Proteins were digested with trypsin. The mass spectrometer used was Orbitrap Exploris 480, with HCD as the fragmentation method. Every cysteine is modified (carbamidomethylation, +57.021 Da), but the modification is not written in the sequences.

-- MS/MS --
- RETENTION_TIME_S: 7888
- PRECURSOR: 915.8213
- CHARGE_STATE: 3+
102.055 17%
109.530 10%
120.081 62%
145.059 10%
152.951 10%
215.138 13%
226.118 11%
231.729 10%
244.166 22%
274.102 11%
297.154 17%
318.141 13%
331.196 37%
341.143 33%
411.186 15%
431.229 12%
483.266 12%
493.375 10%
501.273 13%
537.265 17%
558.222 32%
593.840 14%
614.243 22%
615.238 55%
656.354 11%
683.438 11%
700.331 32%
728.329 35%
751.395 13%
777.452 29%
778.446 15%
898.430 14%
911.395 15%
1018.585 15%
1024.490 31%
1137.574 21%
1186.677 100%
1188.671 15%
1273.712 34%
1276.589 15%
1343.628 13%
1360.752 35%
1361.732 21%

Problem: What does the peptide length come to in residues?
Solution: 26 amino acid residues.

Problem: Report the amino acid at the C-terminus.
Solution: K, lysine.

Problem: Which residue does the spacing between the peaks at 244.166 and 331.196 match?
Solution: The residue mass of serine (S) is 87.032, which matches the gap of 87.030.

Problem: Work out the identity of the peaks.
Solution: y2 (244.166), y3 (331.196), y7 (777.452), y9 (1018.585), y11 (1186.677), y11^2 (593.840), y12 (1273.712), y13 (1360.752), b2 (145.059), b3 (274.102), b6 (614.243), b9 (911.395), b10 (1024.490), b11 (1137.574), int. TI (215.138), int. PQ (226.118), int. PAQ (297.154), int. PQD (341.143), int. PQDPV (537.265), immonium E (102.055), immonium F (120.081)

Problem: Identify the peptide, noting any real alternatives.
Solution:
* SGEPQDPVTILTFSSPAQLFSVISPK	99%